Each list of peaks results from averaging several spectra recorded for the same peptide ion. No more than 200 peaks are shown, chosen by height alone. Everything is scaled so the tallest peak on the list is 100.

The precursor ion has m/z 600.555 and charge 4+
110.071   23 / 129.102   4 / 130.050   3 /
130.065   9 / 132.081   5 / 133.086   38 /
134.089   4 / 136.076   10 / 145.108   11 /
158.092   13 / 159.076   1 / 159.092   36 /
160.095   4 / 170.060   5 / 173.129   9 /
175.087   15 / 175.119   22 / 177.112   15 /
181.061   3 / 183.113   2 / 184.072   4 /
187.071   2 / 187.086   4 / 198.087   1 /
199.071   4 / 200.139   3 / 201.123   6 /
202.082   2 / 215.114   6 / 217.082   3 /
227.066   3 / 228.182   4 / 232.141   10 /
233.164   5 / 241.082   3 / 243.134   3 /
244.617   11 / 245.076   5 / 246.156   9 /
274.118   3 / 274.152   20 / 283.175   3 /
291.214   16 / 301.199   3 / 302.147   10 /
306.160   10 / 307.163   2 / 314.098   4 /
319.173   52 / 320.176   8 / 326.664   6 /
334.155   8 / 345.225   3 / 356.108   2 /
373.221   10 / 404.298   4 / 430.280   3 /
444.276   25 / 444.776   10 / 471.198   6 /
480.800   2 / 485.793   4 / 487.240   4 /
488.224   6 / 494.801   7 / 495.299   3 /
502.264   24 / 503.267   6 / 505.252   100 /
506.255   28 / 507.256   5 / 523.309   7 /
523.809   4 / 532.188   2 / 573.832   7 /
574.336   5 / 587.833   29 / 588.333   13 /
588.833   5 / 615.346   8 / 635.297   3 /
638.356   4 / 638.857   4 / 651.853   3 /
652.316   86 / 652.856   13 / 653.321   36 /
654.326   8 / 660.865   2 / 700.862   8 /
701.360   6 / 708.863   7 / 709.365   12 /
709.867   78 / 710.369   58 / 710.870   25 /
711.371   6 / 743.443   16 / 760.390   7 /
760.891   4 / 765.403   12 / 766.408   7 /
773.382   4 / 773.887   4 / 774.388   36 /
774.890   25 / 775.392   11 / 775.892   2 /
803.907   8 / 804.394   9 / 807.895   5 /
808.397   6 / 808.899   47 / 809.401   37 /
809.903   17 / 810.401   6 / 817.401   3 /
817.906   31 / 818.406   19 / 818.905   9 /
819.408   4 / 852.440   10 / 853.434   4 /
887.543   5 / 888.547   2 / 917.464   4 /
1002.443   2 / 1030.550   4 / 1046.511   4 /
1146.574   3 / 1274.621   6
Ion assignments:
175.12,y1
232.14,y2
319.17,y3
505.25,y4
652.32,y5
326.66,y5++
765.40,y6
852.44,y7
274.15,b1
373.22,b2
502.26,b3
615.35,b4
887.54,b5
444.28,b5++
494.80,b6++
523.31,b7++
587.83,b8++
709.87,b10++
774.39,b11++
817.91,b12++
158.09,y1-NH3
215.11,y2-NH3
302.15,y3-NH3
487.24,y4-H2O
488.22,y4-NH3
244.62,y4-NH3++
635.30,y5-NH3
485.79,b6-H2O++
700.86,b10-H2O++
808.90,b12-H2O++
246.16,a1
345.23,a2
159.08,internal TG
173.13,internal SL-CO
183.11,internal SL-H2O
187.07,internal GE
199.07,internal ES-H2O
201.12,internal SL
217.08,internal ES
227.07,internal ED-H2O
243.13,internal EI
245.08,internal ED
274.12,internal WS
306.16,internal FW-CO
334.16,internal FW
159.09,immonium W
145.11,whole tag
160.10,immonium W iso1
307.16,internal FW-CO iso1
320.18,y3 iso1
444.78,b5++ iso1
495.30,b6++ iso1
503.27,b3 iso1
506.26,y4 iso1
507.26,y4 iso2
523.81,b7++ iso1
588.33,b8++ iso1
588.83,b8++ iso2
653.32,y5 iso1
654.33,y5 iso2
701.36,b10-H2O++ iso1
710.37,b10++ iso1
710.87,b10++ iso2
711.37,b10++ iso3
766.41,y6 iso1
774.89,b11++ iso1
775.39,b11++ iso2
775.89,b11++ iso3
809.40,b12-H2O++ iso1
809.90,b12-H2O++ iso2
810.40,b12-H2O++ iso3
818.41,b12++ iso1
818.91,b12++ iso2
819.41,b12++ iso3
853.43,y7 iso1
888.55,b5 iso1
Suggested sequence: (itraq4)-EVEIK(itraq4)TGEEDESLFWSGR
ID confidence: 99%
PTMs: an iTRAQ 4-plex tag on the N-terminus and an iTRAQ 4-plex tag on K5 | Calculated mass: 2398.1896 Da | Bond coverage: 16 of 17 | Order taken from the database: E9-D10

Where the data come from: Taxon: Plasmodium falciparum. Peptide fragmentation: HCD.